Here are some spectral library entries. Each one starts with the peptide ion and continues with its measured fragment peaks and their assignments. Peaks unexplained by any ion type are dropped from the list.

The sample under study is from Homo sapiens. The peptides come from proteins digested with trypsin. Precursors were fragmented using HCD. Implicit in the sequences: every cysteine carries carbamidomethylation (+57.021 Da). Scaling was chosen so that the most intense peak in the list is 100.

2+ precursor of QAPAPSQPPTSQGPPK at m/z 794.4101
(101.071 : 6) "a1"
(141.102 : 4) "int(AP-28)"
(155.082 : 6) "int(GP)"
(169.097 : 6) "int(AP)"
(172.108 : 8) "a2"
(182.093 : 8) "b2-18"
(183.077 : 1) "b2-17"
(185.092 : 3) "int(PS)"
(200.103 : 11) "b2"
(240.135 : 1) "int(APA)"
(244.166 : 2) "y2"
(279.146 : 1) "b3-18"
(280.129 : 14) "b3-17"
(295.140 : 15) "int(PSQ-18)"
(297.155 : 6) "b3"
(313.150 : 19) "int(PSQ)"
(323.171 : 2) "int(QPP)"
(341.218 : 6) "y3"
(350.182 : 12) "b4-18"
(351.165 : 7) "b4-17"
(353.181 : 2) "int(PAPS)"
(368.193 : 5) "b4"
(398.241 : 6) "y4"
(406.220 : 1) "y8^2"
(454.747 : 5) "y9^2"
(481.240 : 9) "int(PAPSQ)"
(509.770 : 4) "y10-18^2"
(511.253 : 2) "int(PPTSQ)"
(526.300 : 2) "y5"
(535.251 : 1) "b6-17"
(552.283 : 1) "b6"
(568.274 : 2) "int(PPTSQG)"
(601.810 : 2) "y12-18^2"
(602.305 : 6) "y12-17^2"
(610.817 : 46) "y12^2"
(613.331 : 3) "y6"
(646.335 : 5) "y13^2"
(662.325 : 5) "b7-18"
(663.312 : 2) "b7-17"
(680.335 : 3) "b7"
(694.862 : 26) "y14^2"
(730.379 : 4) "y15^2"
(785.404 : 25) "precursor-18^2"
(811.430 : 9) "y8"
(890.471 : 2) "y9-18"
(908.482 : 100) "y9"
(1019.516 : 4) "y10-17"
(1123.574 : 6) "y11"
(1220.625 : 36) "y12"
(1229.579 : 2) "b13-18"
(1291.671 : 4) "y13"
(1388.717 : 13) "y14"
ID confidence: 99%

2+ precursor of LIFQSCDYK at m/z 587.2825
(101.071 : 2) "immonium Q"
(120.081 : 38) "immonium F"
(129.102 : 9) "y1-18"
(130.086 : 4) "y1-17"
(136.075 : 3) "immonium Y"
(147.113 : 6) "y1"
(199.180 : 100) "a2"
(227.175 : 30) "b2"
(248.070 : 2) "int(SC)"
(276.134 : 16) "int(FQ)"
(310.175 : 22) "y2"
(363.097 : 9) "int(SCD)"
(363.166 : 3) "int(FQS)"
(425.202 : 4) "y3"
(465.687 : 3) "y7-17^2"
(474.199 : 3) "y7^2"
(526.160 : 3) "int(SCDY)"
(585.233 : 8) "y4"
(672.265 : 42) "y5"
(782.315 : 5) "y6-18"
(783.295 : 15) "y6-17"
(800.321 : 16) "y6"
(929.378 : 3) "y7-18"
(947.391 : 82) "y7"
(1060.475 : 8) "y8"
ID confidence: 99%